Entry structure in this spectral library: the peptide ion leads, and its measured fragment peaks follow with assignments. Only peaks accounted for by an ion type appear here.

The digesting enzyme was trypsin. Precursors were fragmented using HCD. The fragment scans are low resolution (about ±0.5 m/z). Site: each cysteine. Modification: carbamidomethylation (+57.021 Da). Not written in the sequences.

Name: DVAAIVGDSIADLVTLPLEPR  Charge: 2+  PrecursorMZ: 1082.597
(197.3, 118) <b2-H2O+>
(215.0, 128) <b2+>
(272.2, 346) <y2+>
(286.2, 304) <b3+>
(357.2, 791) <b4+>
(383.2, 205) <y3-H2O+>
(470.2, 324) <b5+>
(611.4, 999) <y5+>
(612.4, 295) <y5+ M+1>
(724.5, 238) <y6+>
(825.6, 343) <y7+>
(1037.8, 286) <y9+>
(1038.8, 112) <y9+ M+1>
(1152.8, 130) <y10+>
(1223.9, 404) <y11+>
(1224.8, 178) <y11+ M+1>
(1240.9, 216) <b13+>
(1596.1, 375) <y15+>
(1695.0, 111) <y16+>
Estimated confidence: very high, 99%

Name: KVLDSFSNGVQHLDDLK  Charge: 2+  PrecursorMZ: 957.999
(147.2, 593) <y1+>
(228.2, 479) <b2+>
(260.2, 708) <y2+>
(341.2, 539) <b3+>
(375.3, 317) <y3+>
(456.3, 868) <b4+>
(490.4, 534) <y4+>
(603.5, 450) <y5+>
(740.6, 999) <y6+>
(868.6, 324) <y7+>
(1024.8, 609) <y9+>
(1025.7, 319) <y9+ M+1>
(1138.8, 423) <y10+>
(1175.8, 377) <b11+>
(1225.8, 534) <y11+>
(1226.7, 297) <y11+ M+1>
(1459.9, 620) <y13+>
(1460.9, 393) <y13+ M+1>
(1575.0, 430) <y14+>
Estimated confidence: very high, 99%

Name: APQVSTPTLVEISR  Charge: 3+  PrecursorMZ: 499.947
(158.1, 150) <y1-NH3+>
(175.1, 673) <y1+>
(245.2, 272) <y2-NH3+>
(262.2, 262) <y2+>
(297.2, 223) <b3+>
(375.3, 519) <y3+>
(396.3, 243) <b4+>
(504.3, 950) <y4+>
(505.3, 340) <y4+ M+1>
(566.3, 250) <b6-H2O+>
(584.4, 214) <b6+>
(603.4, 999) <y5+>
(604.4, 356) <y5+ M+1>
(716.6, 347) <y6+>
(764.5, 144) <b8-H2O+>
Estimated confidence: very high, 99%